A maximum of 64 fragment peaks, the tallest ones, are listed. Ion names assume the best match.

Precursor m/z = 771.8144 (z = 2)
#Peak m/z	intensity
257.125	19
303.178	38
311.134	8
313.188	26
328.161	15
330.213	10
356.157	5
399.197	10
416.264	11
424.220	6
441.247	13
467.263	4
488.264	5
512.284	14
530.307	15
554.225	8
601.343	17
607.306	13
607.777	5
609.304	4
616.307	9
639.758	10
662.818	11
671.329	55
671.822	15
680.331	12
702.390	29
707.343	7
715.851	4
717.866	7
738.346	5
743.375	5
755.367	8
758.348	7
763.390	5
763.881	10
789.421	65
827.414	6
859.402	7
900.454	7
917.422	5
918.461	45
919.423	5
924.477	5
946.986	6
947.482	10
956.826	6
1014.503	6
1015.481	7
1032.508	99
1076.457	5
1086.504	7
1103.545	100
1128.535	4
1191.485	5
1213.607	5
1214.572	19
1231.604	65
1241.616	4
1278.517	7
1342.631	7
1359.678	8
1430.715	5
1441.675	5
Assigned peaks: 758.348 [y6], 859.402 [y7], 1076.457 [y9], 1191.485 [y10], 1278.517 [y11], 639.758 [y11^2+]
Candidates, best first:
  YTSN[+0.9840]GC[+57.0215]TSSYVM[+15.9949]R, probability 85%
Modified residues: deamidation on N4, carbamidomethylation on C6 and oxidation on M12 | Elemental formula: C62H95N17O25S2 | Calculated mass: 1541.6126 Da | Error: +1.0 ppm | Share of listed intensity explained: 4% | Precursor neutral mass: 1541.614 Da

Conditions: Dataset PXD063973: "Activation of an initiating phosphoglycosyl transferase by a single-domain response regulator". Material from Myxococcus xanthus DK 1622 was analysed. Sample details: strain: DK1622 background; material: cells. The peptides come from proteins digested with trypsin. Fragment spectra were generated by HCD and measured on Orbitrap Exploris 480.